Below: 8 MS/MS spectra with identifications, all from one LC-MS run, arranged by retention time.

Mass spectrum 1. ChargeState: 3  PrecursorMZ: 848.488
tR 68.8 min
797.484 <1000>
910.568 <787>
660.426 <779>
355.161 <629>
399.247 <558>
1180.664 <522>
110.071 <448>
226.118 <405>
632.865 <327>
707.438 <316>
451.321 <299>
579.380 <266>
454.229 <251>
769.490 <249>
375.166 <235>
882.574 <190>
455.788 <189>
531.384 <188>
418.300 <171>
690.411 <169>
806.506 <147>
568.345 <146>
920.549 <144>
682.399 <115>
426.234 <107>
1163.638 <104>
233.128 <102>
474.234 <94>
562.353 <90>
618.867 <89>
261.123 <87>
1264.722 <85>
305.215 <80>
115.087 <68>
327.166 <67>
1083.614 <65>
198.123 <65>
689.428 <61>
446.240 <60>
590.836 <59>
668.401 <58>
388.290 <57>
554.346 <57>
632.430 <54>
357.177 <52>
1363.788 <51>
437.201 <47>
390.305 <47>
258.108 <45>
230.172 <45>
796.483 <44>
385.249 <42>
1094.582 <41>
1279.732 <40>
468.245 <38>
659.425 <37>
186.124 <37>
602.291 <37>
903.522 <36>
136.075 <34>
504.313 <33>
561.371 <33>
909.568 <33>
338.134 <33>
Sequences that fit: {"(+304.21)-LLEHLPQEVPYNVQQK(+304.21)": 0.99}
Explained intensity: 92% | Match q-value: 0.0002 | Protein's organism: Homo sapiens
Ions assigned:
451.321  y1
579.380  y2
707.438  y3
806.506  y4
920.549  y5
1083.614  y6
1180.664  y7
590.836  y7^2+
1279.732  y8
418.300  b1
531.384  b2
660.426  b3
797.484  b4
399.247  b4^2+
910.568  b5
455.788  b5^2+
504.313  b6^2+
568.345  b7^2+
1264.722  b8
632.865  b8^2+
1363.788  b9
682.399  b9^2+
561.371  y2-18
562.353  y2-17
689.428  y3-18
690.411  y3-17
903.522  y5-17
1163.638  y7-17
390.305  a1
632.430  a3
769.490  a4
882.574  a5
198.123  int(PQ-28)
226.118  int(PQ)
233.128  int(PY-28)
258.108  int(QE)
261.123  int(PY)
355.161  int(PQE)
357.177  int(QEV)
375.166  int(PYN)
454.229  int(PQEV)
468.245  int(LPQE)
474.234  int(VPYN)
602.291  int(PYNVQ)
110.071  imm(H)
136.075  imm(Y)
305.215  whole tag

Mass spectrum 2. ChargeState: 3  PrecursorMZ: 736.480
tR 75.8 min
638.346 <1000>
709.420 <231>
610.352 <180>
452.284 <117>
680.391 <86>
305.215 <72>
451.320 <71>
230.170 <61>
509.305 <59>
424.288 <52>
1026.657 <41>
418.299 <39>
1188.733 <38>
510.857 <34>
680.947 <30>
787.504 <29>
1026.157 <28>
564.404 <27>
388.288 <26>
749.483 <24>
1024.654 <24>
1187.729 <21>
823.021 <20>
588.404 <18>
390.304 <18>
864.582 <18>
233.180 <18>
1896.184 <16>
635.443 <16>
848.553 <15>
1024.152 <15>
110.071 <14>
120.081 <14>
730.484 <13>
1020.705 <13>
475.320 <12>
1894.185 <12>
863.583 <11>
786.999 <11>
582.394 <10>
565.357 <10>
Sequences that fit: {"(+304.21)-LGLK(+304.21)PLEVNAIK(+304.21)": 0.90}
Explained intensity: 16% | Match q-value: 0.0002 | Protein's organism: Homo sapiens
Ions assigned:
451.320  y1
564.404  y2
635.443  y3
749.483  y4
848.553  y5
1187.729  y8
418.299  b1
475.320  b2
588.404  b3
1020.705  b4
510.857  b4^2+
786.999  b9^2+
390.304  a1
730.484  p-18^3+
305.215  whole tag

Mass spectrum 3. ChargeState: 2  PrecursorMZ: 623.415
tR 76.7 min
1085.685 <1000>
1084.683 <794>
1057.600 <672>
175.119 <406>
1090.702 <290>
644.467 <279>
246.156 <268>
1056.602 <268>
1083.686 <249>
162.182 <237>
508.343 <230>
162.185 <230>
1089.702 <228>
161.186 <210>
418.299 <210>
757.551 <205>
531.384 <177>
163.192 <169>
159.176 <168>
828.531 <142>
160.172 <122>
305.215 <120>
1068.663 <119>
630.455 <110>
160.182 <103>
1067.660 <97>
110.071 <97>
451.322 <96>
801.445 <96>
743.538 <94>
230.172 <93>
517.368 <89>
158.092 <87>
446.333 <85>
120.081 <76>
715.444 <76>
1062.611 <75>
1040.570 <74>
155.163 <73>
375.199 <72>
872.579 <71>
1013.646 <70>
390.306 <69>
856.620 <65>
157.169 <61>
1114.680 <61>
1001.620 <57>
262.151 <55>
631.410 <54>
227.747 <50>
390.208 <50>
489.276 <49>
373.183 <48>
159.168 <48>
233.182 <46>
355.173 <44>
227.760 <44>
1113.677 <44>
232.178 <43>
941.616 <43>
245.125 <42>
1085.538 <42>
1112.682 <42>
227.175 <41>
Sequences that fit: {"(+304.21)-ILLLVQSR": 0.99}
Explained intensity: 22% | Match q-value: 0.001 | Protein's organism: Homo sapiens
Ions assigned:
175.119  y1
262.151  y2
390.208  y3
489.276  y4
715.444  y6
828.531  y7
418.299  b1
531.384  b2
644.467  b3
757.551  b4
856.620  b5
158.092  y1-17
245.125  y2-17
373.183  y3-17
390.306  a1
305.215  whole tag

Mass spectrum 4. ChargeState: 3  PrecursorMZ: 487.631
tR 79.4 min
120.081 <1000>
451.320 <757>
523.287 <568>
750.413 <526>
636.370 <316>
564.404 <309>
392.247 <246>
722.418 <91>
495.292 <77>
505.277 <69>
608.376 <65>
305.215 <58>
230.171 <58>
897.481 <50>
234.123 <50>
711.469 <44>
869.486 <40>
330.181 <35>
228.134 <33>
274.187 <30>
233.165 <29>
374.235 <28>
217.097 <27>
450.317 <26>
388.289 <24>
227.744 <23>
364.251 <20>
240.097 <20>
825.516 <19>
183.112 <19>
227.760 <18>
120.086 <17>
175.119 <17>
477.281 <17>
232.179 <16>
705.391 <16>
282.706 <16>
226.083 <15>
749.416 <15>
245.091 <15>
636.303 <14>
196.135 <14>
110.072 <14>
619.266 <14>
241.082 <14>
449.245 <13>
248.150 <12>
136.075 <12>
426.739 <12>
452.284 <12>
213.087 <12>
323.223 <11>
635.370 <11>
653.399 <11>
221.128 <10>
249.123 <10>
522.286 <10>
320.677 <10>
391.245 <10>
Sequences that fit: {"(+304.21)-SMLNFLK(+304.21)": 0.98}
Explained intensity: 85% | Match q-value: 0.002 | Protein's organism: Homo sapiens
Ions assigned:
451.320  y1
564.404  y2
282.706  y2^2+
711.469  y3
825.516  y4
392.247  b1
523.287  b2
636.370  b3
750.413  b4
897.481  b5
505.277  b2-18
364.251  a1
495.292  a2
608.376  a3
722.418  a4
869.486  a5
228.134  int(LN)
120.081  imm(F)
305.215  whole tag

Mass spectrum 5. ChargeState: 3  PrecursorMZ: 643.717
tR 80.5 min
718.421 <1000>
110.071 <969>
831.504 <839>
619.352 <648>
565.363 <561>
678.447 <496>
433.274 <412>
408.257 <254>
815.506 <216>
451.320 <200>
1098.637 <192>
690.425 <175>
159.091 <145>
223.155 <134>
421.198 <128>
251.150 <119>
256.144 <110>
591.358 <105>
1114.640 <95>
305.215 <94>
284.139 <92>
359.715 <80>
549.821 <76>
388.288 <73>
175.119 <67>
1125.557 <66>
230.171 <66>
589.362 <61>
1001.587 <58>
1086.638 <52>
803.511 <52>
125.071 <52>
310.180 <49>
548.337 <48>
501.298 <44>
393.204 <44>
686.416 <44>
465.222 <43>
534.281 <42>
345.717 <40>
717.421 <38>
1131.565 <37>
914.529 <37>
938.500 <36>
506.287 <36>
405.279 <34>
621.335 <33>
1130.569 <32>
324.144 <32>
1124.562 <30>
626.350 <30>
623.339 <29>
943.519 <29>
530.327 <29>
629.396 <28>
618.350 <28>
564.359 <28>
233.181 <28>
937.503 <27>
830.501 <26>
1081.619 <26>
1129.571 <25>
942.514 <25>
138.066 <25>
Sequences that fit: {"(+304.21)-QWVIPWHLNK(+304.21)": 0.99}
Explained intensity: 85% | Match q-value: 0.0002 | Protein's organism: Homo sapiens
Ions assigned:
451.320  y1
565.363  y2
678.447  y3
815.506  y4
408.257  y4^2+
1001.587  y5
501.298  y5^2+
1098.637  y6
549.821  y6^2+
433.274  b1
619.352  b2
718.421  b3
831.504  b4
1114.640  b6
626.350  b7^2+
548.337  y2-17
1081.619  y6-17
405.279  a1
591.358  a2
690.425  a3
803.511  a4
1086.638  a6
223.155  int(HL-28)
251.150  int(HL)
256.144  int(PW-28)
284.139  int(PW)
324.144  int(WH)
421.198  int(PWH)
534.281  int(IPWH)
110.071  imm(H)
159.091  imm(W)
305.215  whole tag

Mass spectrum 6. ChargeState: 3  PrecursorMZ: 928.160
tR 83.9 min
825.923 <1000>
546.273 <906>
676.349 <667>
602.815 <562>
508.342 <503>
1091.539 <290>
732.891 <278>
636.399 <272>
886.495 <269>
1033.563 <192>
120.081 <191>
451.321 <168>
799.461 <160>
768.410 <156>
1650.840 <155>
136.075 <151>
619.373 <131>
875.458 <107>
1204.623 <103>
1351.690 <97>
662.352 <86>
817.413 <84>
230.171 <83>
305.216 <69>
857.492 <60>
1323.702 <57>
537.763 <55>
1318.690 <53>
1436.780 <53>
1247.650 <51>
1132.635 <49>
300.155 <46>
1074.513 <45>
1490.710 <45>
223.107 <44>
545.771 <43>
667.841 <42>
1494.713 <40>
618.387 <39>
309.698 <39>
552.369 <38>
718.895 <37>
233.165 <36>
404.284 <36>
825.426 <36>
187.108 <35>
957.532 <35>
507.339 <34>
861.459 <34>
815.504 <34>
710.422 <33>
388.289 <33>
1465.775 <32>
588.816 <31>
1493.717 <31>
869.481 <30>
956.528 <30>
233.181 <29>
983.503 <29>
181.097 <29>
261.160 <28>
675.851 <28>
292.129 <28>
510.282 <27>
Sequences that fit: {"(+304.21)-RGETNNDLFLADVFSYQGK(+304.21)": 0.99}
Explained intensity: 84% | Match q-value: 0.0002 | Protein's organism: Homo sapiens
Ions assigned:
451.321  y1
508.342  y2
636.399  y3
799.461  y4
886.495  y5
1033.563  y6
1132.635  y7
1247.650  y8
1318.690  y9
1091.539  b7
546.273  b7^2+
1204.623  b8
602.815  b8^2+
1351.690  b9
676.349  b9^2+
732.891  b10^2+
768.410  b11^2+
1650.840  b12
825.923  b12^2+
875.458  b13^2+
618.387  y3-18
1074.513  b7-17
537.763  b7-17^2+
667.841  b9-17^2+
817.413  b12-17^2+
983.503  b15-18^2+
1323.702  a9
233.165  int(LF-28)
261.160  int(LF)
292.129  int(YQ)
300.155  int(LAD)
120.081  imm(F)
136.075  imm(Y)
305.216  whole tag

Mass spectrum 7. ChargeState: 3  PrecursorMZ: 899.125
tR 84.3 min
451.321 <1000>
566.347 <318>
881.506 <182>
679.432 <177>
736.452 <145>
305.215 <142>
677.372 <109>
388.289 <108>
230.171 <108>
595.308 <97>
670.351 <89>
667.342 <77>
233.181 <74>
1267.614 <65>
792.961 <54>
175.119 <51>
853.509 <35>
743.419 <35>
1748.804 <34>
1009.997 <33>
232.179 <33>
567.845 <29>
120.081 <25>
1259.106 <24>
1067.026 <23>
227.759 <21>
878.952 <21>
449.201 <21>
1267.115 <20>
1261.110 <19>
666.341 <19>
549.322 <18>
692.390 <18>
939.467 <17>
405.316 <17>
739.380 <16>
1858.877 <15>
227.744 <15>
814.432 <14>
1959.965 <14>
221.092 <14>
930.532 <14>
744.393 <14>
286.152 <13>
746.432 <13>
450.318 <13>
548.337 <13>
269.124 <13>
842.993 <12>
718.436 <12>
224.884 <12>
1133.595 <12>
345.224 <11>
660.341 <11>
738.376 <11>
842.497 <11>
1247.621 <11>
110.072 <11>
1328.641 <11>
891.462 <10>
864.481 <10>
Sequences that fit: {"(+304.21)-TNTAVRPYC(+57.02)FIEFDNFIQR": 0.90}
Explained intensity: 15% | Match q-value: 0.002 | Protein's organism: Homo sapiens
Ions assigned:
175.119  y1
677.372  y5
939.467  y7
1748.804  y13
692.390  b4
814.432  b11^2+
878.952  b12^2+
1009.997  b14^2+
1067.026  b15^2+
286.152  y2-17
660.341  y5-17
930.532  b6-17
120.081  imm(F)
305.215  whole tag

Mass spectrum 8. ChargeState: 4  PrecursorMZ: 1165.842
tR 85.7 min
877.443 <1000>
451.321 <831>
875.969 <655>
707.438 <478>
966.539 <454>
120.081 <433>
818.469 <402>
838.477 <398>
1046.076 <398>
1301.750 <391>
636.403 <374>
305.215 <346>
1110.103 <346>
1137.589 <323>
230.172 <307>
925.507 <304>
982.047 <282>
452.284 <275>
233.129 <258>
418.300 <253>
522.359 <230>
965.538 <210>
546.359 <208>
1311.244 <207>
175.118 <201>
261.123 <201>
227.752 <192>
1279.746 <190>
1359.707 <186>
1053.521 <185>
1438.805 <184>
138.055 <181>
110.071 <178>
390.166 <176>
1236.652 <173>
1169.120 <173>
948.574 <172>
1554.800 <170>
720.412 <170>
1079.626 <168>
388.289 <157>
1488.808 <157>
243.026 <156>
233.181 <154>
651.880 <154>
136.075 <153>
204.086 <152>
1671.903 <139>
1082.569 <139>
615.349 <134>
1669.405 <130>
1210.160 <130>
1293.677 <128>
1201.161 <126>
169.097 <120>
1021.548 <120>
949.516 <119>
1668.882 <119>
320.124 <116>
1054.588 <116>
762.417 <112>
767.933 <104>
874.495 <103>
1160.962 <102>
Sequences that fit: {"(+304.21)-LQSGQFGDVGFNPYEPAVDFFSGDVMIHPVTNRPADK(+304.21)": 0.90}
Explained intensity: 31% | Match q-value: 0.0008 | Protein's organism: Homo sapiens
Ions assigned:
451.321  y1
1301.750  y9
1438.805  y10
418.300  b1
546.359  b2
818.469  b5
965.538  b6
1137.589  b8
1236.652  b9
1293.677  b10
1554.800  b12
767.933  y11-17^2+
320.124  int(FGD)
390.166  int(PYE)
110.071  imm(H)
120.081  imm(F)
136.075  imm(Y)
305.215  whole tag

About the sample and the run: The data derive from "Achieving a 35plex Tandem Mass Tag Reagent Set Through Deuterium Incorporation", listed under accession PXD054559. Source organism: Homo sapiens. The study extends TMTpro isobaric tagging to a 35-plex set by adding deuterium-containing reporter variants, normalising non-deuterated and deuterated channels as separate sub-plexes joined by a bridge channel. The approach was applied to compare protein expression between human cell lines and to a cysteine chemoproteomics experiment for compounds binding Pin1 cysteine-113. Sample details: material: cells. The digesting enzyme was trypsin. The method of fragmentation was HCD.